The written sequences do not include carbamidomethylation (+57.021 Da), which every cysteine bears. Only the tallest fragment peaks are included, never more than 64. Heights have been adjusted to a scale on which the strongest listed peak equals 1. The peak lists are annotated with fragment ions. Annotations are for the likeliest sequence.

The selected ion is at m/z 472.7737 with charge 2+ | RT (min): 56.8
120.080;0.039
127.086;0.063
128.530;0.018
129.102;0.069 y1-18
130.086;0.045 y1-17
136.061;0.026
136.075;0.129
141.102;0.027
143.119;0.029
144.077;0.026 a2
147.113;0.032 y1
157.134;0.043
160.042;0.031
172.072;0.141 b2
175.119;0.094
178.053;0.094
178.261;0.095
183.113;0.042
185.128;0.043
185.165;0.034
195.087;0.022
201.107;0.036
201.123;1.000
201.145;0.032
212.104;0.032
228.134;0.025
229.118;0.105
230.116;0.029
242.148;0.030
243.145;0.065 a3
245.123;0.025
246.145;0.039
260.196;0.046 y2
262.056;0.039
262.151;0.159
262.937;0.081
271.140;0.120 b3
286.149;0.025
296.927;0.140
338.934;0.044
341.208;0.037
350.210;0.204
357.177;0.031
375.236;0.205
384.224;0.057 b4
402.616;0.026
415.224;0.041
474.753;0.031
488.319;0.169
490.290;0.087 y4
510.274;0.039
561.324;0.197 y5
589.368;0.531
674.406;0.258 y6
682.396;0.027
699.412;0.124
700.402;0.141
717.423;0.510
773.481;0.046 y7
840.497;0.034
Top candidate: [Carbamyl]-GAVIATELK
P(correct): 0.85
Lower-ranked matches: anything else - 0.15
Calculated monoisotopic mass: 943.5338 Da
Precursor mass error: -1.1 ppm
Cleavages seen: 6 of 8
Taxon: Mus musculus
Residues whose order the peaks leave open: G1-A2, T6-E7

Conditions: organism=Mus musculus. Experimental condition: material: testis; time: adult; extract: 80S ribosome (monosome) proteins. Enzymatic digestion was performed using trypsin. MS/MS on Orbitrap Fusion Lumos, fragmentation by HCD.